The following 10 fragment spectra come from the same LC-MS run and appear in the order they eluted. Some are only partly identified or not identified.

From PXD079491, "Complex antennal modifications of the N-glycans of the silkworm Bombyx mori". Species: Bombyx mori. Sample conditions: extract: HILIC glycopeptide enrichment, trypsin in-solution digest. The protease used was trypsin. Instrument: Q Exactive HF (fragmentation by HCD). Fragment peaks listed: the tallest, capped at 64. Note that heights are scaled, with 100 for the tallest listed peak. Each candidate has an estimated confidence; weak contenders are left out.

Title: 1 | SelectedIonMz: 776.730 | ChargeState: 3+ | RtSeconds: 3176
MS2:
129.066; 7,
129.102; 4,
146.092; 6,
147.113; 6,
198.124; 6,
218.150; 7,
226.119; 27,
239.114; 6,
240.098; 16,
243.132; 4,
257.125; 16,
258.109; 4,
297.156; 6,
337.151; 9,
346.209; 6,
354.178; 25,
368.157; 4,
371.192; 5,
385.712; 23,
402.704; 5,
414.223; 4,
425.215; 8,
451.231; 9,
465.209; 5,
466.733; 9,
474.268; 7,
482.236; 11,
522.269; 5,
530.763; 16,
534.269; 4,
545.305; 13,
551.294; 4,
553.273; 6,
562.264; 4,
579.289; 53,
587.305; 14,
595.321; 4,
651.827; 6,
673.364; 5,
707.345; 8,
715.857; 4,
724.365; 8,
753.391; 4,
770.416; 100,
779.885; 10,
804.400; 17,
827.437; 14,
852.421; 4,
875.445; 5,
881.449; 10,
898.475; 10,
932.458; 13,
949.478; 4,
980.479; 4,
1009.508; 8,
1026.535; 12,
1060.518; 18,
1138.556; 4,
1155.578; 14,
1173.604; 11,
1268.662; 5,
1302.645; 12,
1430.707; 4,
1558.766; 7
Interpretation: [Carbamidomethyl]-APQPQPQQQLEQQPQAQQAK (confidence 75%)
Peak labels:
| m/z | ion |
|---|---|
| 770.416 | y7 |
| 579.289 | b5 |
| 226.119 | b2 |
| 354.178 | b3 |
| 385.712 | y7²⁺ |
| 1060.518 | b9 |
| 804.400 | b7 |
| 257.125 | int. QQ |
| 240.098 | int. EQ-H2O |
| 1155.578 | y10 |
| 932.458 | b8 |
| 545.305 | y5 |
| 1026.535 | y9 |
| 1302.645 | b11 |
| 1173.604 | b10 |
| 482.236 | int. QPQQ |
| 881.449 | y8-NH3 |
| 898.475 | y8 |
| 337.151 | b3-NH3 |
| 451.231 | b4 |
| 1009.508 | y9-NH3 |
| 707.345 | int. PQPQQQ |
| 724.365 | int. PQQQLE |
| 425.215 | int. QPQA |
| 1558.766 | b13 |
| 474.268 | y4 |
| 218.150 | y2 |
| 129.066 | b1 |
| 346.209 | y3 |
| 147.113 | y1 |
| 297.156 | int. PQA |
| 553.273 | int. PQAQQ |
| 198.124 | a2 |
| 875.445 | y15²⁺ |
| 371.192 | int. QLE |
| 1268.662 | y11 |
| 673.364 | y6 |
| 551.294 | a5 |
| 753.391 | y7-NH3 |
| 1138.556 | y10-NH3 |
| 129.102 | y1-H2O |
| 258.109 | int. EQ |
| 243.132 | int. LE |
| 595.321 | int. PQQQL |
| 562.264 | b5-NH3 |
| 1430.707 | b12 |

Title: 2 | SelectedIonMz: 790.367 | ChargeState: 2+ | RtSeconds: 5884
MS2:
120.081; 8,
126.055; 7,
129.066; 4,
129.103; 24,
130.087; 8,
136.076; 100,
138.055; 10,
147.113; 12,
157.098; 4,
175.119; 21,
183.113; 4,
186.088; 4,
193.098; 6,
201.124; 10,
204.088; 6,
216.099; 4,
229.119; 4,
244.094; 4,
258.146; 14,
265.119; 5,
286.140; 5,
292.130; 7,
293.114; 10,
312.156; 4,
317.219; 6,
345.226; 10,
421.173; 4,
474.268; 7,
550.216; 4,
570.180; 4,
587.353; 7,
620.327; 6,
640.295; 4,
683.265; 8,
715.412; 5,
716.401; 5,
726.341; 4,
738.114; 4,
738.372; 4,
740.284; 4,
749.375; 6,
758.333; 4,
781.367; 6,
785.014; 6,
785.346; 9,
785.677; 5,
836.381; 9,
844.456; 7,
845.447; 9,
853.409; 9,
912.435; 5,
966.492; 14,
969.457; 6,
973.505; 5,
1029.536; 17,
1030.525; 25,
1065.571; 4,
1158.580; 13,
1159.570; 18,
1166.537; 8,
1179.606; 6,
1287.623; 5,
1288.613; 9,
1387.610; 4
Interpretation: GAYEEGQ[Deamidated]EQLEAVR (confidence 80%) or GAYEEGQEQ[Deamidated]LEAVR (confidence 15%)
The doubt is over which residue is modified.
Peak labels (best match):
| m/z | ion |
|---|---|
| 136.076 | Imm-Y |
| 1030.525 | y9 |
| 175.119 | y1 |
| 1159.570 | y10 |
| 293.114 | int. YE |
| 345.226 | y3 |
| 1288.613 | y11 |
| 292.130 | b3 |
| 844.456 | y7 |
| 474.268 | y4 |
| 587.353 | y5 |
| 781.367 | precursor-H2O²⁺ |
| 715.412 | y6 |
| 265.119 | int. YE-CO |
| 973.505 | y8 |
| 1387.610 | b13-H2O |
| 726.341 | y12²⁺ |
| 421.173 | b4 |
| 550.216 | b5 |
| 129.066 | b2 |

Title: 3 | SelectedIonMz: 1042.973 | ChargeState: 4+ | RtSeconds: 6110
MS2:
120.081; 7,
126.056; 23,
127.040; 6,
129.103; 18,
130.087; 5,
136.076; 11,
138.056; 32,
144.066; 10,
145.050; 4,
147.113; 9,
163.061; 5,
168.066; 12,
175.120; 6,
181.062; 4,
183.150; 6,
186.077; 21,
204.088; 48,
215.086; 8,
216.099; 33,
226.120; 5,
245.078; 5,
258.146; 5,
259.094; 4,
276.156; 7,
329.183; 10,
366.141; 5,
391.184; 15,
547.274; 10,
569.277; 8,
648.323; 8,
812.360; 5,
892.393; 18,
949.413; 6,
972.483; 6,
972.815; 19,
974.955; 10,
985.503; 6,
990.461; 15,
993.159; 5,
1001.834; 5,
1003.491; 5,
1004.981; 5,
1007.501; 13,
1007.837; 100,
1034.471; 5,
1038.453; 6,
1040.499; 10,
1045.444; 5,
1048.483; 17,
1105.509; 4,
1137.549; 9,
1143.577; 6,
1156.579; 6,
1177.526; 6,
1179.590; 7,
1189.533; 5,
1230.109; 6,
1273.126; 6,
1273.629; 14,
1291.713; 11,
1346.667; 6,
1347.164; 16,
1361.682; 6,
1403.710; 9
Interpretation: unknown

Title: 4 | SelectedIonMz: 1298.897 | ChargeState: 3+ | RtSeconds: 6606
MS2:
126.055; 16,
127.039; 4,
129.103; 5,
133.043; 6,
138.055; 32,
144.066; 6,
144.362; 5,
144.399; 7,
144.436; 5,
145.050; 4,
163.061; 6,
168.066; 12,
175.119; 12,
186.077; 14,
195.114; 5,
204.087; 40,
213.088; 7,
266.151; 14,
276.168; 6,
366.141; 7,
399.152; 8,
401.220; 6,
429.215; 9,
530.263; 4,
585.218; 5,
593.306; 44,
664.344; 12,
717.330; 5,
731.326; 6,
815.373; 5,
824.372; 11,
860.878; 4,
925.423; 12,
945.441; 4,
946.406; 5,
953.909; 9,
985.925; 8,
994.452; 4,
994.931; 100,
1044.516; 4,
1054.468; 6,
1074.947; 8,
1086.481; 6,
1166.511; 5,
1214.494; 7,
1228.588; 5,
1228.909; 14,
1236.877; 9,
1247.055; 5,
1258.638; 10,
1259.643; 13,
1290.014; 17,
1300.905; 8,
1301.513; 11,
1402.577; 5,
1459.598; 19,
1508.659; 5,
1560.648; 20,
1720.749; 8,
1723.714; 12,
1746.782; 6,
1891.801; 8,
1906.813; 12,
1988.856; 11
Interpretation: ADPN[Deamidated]GEGPAALHVEQC[Carbamidomethyl]VC[Carbamidomethyl]PPAYTGTSC[Carbamidomethyl]ETC[Carbamidomethyl]APGYTR (confidence 90%)
Peak labels:
| m/z | ion |
|---|---|
| 994.931 | y18²⁺ |
| 593.306 | y5 |
| 1560.648 | y14 |
| 1459.598 | y13 |
| 266.151 | int. PPA |
| 1906.813 | b18 |
| 925.423 | y8 |
| 664.344 | y6 |
| 1723.714 | y15 |
| 175.119 | y1 |
| 1988.856 | y18 |
| 824.372 | y7 |
| 1236.877 | y34³⁺ |
| 953.909 | b18²⁺ |
| 429.215 | int. PPAY |
| 399.152 | b4 |
| 1074.947 | y19²⁺ |
| 1891.801 | y17 |
| 985.925 | y18-H2O²⁺ |
| 1214.494 | y10 |
| 213.088 | int. DP |
| 276.168 | y2 |
| 1746.782 | b17 |
| 1054.468 | y9 |
| 1086.481 | b21²⁺ |
| 133.043 | Imm-C(cam) |
| 946.406 | y17²⁺ |
| 585.218 | b6 |
| 1247.055 | b24²⁺ |
| 1402.577 | y12 |
| 195.114 | int. PP |
| 530.263 | int. PPAYT |
| 994.452 | b11 |

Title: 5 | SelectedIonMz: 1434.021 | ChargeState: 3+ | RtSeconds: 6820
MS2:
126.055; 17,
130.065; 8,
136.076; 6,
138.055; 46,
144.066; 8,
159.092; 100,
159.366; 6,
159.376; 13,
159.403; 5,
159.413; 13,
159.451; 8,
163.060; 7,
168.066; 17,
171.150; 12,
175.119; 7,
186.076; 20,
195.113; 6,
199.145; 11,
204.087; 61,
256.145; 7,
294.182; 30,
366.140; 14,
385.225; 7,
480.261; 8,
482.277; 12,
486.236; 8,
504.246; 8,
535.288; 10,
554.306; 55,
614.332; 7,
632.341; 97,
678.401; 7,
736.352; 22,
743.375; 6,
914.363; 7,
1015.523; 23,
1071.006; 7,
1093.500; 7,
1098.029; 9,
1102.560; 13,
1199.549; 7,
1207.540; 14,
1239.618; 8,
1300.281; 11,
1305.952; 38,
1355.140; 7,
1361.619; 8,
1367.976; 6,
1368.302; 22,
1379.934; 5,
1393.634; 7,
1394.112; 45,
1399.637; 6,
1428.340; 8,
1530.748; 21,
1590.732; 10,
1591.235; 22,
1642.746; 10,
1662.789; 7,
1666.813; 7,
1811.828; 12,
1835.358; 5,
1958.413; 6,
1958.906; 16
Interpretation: VVWPPVPETN[Deamidated]GYHNPQQQSPVYDNNAQHSPSAQPPYQK (confidence 70%) or VVWPPVPETNGYHN[Deamidated]PQQQSPVYDNNAQHSPSAQPPYQK (confidence 15%)
The doubt is over which residue is modified.
Peak labels (best match):
| m/z | ion |
|---|---|
| 159.092 | Imm-W |
| 632.341 | y5 |
| 294.182 | int. PPV |
| 1015.523 | y9 |
| 1368.302 | y36³⁺+i |
| 1591.235 | b28-NH3²⁺ |
| 1958.906 | y35²⁺+i |
| 1102.560 | y10 |
| 171.150 | a2 |
| 482.277 | b4 |
| 1811.828 | y32²⁺ |
| 199.145 | b2 |
| 535.288 | y4 |
| 1590.732 | y28²⁺ |
| 1428.340 | precursor-NH3³⁺ |
| 486.236 | int. QPPY |
| 1239.618 | y11 |
| 480.261 | int. VWPP |
| 678.401 | b6 |
| 385.225 | b3 |
| 1355.140 | y24²⁺ |
| 1071.006 | y19²⁺ |
| 1666.813 | y15 |
| 743.375 | y6-NH3 |
| 1367.976 | y36³⁺ |
| 1958.413 | y35²⁺ |
| 136.076 | Imm-Y |

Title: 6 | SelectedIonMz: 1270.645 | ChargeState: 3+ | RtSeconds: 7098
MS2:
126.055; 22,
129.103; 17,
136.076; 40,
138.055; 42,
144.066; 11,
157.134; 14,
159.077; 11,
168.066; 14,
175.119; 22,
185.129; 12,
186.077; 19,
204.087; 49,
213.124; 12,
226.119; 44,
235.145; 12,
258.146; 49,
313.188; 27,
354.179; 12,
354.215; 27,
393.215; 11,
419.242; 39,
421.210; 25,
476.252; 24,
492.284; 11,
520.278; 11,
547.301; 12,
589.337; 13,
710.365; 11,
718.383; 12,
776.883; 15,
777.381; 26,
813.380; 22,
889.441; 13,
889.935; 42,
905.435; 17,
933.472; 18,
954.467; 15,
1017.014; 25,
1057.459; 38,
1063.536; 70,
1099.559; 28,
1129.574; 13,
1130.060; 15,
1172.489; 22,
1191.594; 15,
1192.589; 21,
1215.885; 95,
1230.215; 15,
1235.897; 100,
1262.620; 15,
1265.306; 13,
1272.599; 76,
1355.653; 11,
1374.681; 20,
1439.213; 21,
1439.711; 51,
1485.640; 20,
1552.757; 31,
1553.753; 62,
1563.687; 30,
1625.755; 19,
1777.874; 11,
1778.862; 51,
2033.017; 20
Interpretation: ALQYIESQPQKPQQTYQPQPTYQ[Deamidated]PQQYQPFR (confidence 25%) or ALQYIESQPQKPQQTYQPQ[Deamidated]PTYQPQQYQPFR (confidence 20%) or ALQYIESQPQKPQQTYQ[Deamidated]PQPTYQPQQYQPFR (confidence 15%) or ALQYIESQPQKPQQ[Deamidated]TYQPQPTYQPQQYQPFR (confidence 15%)
The doubt is over which residue is modified.
Peak labels (best match):
| m/z | ion |
|---|---|
| 1063.536 | y8 |
| 1553.753 | y12 |
| 1439.711 | y23²⁺+i |
| 1778.862 | y14 |
| 889.935 | y14²⁺ |
| 136.076 | Imm-Y |
| 419.242 | y3 |
| 313.188 | b3 |
| 354.215 | int. PQK |
| 777.381 | y12²⁺ |
| 476.252 | b4 |
| 175.119 | y1 |
| 1439.213 | y23²⁺ |
| 1192.589 | y9 |
| 933.472 | b8 |
| 1262.620 | y20²⁺ |
| 157.134 | a2 |
| 589.337 | b5 |
| 547.301 | y4 |
| 354.179 | int. QPQ |
| 185.129 | b2 |
| 718.383 | b6 |
| 1355.653 | y10 |
| 710.365 | y5 |

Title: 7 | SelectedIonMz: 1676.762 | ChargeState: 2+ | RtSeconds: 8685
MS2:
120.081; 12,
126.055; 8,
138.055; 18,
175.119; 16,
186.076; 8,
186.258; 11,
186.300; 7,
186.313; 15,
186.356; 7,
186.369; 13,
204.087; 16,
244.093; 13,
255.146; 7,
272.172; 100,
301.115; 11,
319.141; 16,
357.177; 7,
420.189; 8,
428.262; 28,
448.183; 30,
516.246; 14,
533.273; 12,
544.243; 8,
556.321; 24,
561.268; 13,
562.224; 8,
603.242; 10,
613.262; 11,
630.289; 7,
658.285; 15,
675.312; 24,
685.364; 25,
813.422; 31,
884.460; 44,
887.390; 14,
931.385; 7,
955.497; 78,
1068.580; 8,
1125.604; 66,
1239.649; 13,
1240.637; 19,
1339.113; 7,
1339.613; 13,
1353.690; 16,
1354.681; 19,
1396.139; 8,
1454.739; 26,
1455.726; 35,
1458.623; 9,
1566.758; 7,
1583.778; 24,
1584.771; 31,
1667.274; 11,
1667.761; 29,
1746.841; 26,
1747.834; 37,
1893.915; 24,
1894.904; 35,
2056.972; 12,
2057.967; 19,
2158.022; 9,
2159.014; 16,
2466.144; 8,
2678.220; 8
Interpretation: FGNEINPDGSYTYFYETNN[Deamidated]GIAAQEQGVPR (confidence 75%) or FGNEINPDGSYTYFYETN[Deamidated]NGIAAQEQGVPR (confidence 10%)
The doubt is over which residue is modified.
Peak labels (best match):
| m/z | ion |
|---|---|
| 272.172 | y2 |
| 955.497 | y9 |
| 1125.604 | y11 |
| 884.460 | y8 |
| 1747.834 | y16 |
| 1894.904 | y17 |
| 1455.726 | y14 |
| 1584.771 | y15 |
| 813.422 | y7 |
| 448.183 | b4 |
| 1667.761 | precursor-H2O²⁺ |
| 428.262 | y4 |
| 685.364 | y6 |
| 556.321 | y5 |
| 675.312 | b6 |
| 1354.681 | y13 |
| 2057.967 | y18 |
| 1240.637 | y12 |
| 319.141 | b3 |
| 2159.014 | y19 |
| 175.119 | y1 |
| 658.285 | b6-NH3 |
| 887.390 | b8 |
| 561.268 | b5 |
| 1339.613 | y24²⁺ |
| 244.093 | int. NE |
| 533.273 | a5 |
| 120.081 | Imm-F |
| 301.115 | int. GNE |
| 603.242 | int. YFYE |
| 1458.623 | b13 |
| 2678.220 | y24 |
| 2466.144 | y22 |
| 420.189 | a4 |
| 544.243 | b5-NH3 |
| 1068.580 | y10 |
| 357.177 | int. NEI |
| 255.146 | y2-NH3 |
| 1566.758 | y15-H2O |

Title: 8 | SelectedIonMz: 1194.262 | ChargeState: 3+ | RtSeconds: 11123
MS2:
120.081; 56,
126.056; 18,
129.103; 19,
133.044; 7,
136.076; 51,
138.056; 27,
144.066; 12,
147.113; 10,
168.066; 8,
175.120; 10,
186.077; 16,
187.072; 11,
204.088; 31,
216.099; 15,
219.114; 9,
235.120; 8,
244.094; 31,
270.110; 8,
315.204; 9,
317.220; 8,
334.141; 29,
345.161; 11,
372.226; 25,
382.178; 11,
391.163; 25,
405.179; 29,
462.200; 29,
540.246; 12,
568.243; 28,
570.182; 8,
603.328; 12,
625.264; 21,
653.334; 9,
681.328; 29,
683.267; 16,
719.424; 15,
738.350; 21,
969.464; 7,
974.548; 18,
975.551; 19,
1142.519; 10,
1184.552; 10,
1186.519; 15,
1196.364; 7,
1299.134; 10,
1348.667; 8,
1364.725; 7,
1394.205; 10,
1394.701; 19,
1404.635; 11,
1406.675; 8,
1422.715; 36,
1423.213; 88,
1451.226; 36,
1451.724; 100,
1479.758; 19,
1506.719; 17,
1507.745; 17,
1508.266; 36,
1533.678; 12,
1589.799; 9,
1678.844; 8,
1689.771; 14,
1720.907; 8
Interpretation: GEFAYIGPDGVTYAVTYVANEGGFQPSAPH[Carbamidomethyl]IPKA (confidence 30%) or GEFAYIGPDGVTYAVTYVANEGGFQPSAPHIPK[Carbamidomethyl]A (confidence 10%)
The doubt is over which residue is modified.
Peak labels (best match):
| m/z | ion |
|---|---|
| 120.081 | Imm-F |
| 136.076 | Imm-Y |
| 244.094 | int. EGG |
| 405.179 | b4 |
| 681.328 | b6 |
| 334.141 | b3 |
| 568.243 | b5 |
| 391.163 | int. EGGF |
| 738.350 | b7 |
| 975.551 | y9+i |
| 974.548 | y9 |
| 719.424 | y6 |
| 540.246 | a5 |
| 187.072 | b2 |
| 382.178 | int. FAY |
| 315.204 | y3 |
| 653.334 | a6 |
| 270.110 | int. GPD |

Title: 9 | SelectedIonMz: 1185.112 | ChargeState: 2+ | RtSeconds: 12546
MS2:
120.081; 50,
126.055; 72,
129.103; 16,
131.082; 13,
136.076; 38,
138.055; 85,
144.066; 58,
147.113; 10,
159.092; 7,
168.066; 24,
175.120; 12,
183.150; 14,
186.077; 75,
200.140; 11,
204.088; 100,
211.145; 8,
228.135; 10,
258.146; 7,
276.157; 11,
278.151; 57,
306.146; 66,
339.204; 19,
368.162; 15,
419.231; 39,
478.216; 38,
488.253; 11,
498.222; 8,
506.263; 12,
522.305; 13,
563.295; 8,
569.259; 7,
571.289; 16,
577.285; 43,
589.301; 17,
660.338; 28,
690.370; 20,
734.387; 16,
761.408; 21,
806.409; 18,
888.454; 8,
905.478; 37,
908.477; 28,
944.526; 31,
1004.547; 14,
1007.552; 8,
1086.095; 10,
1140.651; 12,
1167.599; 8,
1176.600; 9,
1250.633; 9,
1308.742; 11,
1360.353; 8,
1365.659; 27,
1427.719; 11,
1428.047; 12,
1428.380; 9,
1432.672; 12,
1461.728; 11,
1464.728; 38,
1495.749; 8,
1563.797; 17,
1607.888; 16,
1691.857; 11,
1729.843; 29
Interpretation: [Carbamidomethyl]-TFLSTAQVVDDQVFAIVSDEK (confidence 55%)
Peak labels:
| m/z | ion |
|---|---|
| 306.146 | b2 |
| 278.151 | a2 |
| 120.081 | Imm-F |
| 577.285 | y5 |
| 419.231 | b3 |
| 478.216 | y4 |
| 1464.728 | y13 |
| 905.478 | b8 |
| 908.477 | y8 |
| 660.338 | b6-H2O |
| 1365.659 | y12 |
| 761.408 | y7 |
| 690.370 | y6 |
| 806.409 | b7 |
| 589.301 | b5-H2O |
| 1563.797 | y14 |
| 129.103 | y1-H2O |
| 1004.547 | b9 |
| 131.082 | a1 |
| 506.263 | b4 |
| 276.157 | y2 |
| 1691.857 | y15 |
| 200.140 | int. QV-CO |
| 1461.728 | b13 |
| 488.253 | b4-H2O |
| 147.113 | y1 |
| 228.135 | int. QV |
| 1250.633 | y11 |
| 1176.600 | precursor-NH3²⁺ |
| 888.454 | b8-NH3 |
| 1007.552 | y9 |
| 258.146 | y2-H2O |

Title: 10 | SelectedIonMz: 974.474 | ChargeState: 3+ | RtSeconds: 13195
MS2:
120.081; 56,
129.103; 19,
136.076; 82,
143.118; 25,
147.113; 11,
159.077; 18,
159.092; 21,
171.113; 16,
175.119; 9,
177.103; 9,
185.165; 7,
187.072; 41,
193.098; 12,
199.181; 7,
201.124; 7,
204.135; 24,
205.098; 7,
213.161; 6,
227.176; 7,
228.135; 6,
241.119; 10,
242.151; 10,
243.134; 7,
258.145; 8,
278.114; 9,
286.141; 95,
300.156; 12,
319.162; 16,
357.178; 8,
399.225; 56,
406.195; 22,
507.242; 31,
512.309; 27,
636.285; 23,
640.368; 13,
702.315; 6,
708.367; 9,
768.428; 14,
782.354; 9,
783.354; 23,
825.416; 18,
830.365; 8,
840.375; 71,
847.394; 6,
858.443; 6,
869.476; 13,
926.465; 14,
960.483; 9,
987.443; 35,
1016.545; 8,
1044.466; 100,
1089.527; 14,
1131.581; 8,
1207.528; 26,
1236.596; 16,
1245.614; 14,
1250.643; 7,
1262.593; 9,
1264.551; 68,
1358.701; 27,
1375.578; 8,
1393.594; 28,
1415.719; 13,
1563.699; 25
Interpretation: unassigned